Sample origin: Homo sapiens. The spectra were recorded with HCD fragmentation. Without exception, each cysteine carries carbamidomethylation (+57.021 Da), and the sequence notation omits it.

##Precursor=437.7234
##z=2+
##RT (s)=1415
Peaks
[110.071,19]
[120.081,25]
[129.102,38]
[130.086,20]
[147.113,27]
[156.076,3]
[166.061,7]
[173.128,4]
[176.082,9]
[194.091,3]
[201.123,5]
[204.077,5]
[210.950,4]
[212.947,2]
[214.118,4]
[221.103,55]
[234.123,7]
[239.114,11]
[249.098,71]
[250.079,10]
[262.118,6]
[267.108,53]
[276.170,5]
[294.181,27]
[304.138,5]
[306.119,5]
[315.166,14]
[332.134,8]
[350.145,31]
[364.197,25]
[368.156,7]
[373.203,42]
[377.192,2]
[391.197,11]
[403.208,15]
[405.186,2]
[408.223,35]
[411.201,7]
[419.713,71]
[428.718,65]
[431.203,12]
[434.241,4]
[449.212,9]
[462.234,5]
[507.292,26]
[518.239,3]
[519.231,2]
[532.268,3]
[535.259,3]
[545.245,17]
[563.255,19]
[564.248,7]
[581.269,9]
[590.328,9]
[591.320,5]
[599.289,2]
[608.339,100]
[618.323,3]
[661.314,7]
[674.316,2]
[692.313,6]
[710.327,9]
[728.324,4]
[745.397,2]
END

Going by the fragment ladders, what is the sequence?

A precursor at m/z 437.7234 with charge 2+ means a neutral mass of 873.432 Da.

Series: y; read from: C-terminus; start: water plus a proton (19.018):
y1 147.113: +128.095 = K
y2 294.181: +147.068 = F
y3 408.223: +114.042 = N
y4 507.292: +99.069 = V
y5 608.339: +101.047 = T
y6 745.397: +137.058 = H
End of the y ladder to MH+: 129.04 = E

b ions in order from the N-terminus, measured from a proton (1.007):
b2 267.108: +266.101 = a gap that may be E + H (this step gives no order)
b3 368.156: +101.048 = T
b5 581.269: +213.113 = a gap that may be G + R, or N + V (this step gives no order)
Taking water and the last b ion from MH+ leaves 275.16 = a gap that may be F + K (this step gives no order)

The peptide in the match is EHTVNFK, at 873.434 Da by calculation.

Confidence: 99%
Peak annotations: 147.113: y1 | 294.181: y2 | 408.223: y3 | 507.292: y4 | 608.339: y5 | 745.397: y6 | 373.203: y6^2 | 267.108: b2 | 368.156: b3 | 581.269: b5 | 129.102: y1-H2O | 130.086: y1-NH3 | 276.170: y2-H2O | 391.197: y3-NH3 | 590.328: y5-H2O | 364.197: y6-H2O^2 | 249.098: b2-H2O | 350.145: b3-H2O | 449.212: b4-H2O | 563.255: b5-H2O | 710.327: b6-H2O | 239.114: a2 | 428.718: precursor-H2O^2 | 173.128: TV-CO internal | 201.123: TV internal | 214.118: VN internal | 234.123: NF-CO internal | 262.118: NF internal | 315.166: TVN internal | 462.234: TVNF internal | 110.071: H immonium | 120.081: F immonium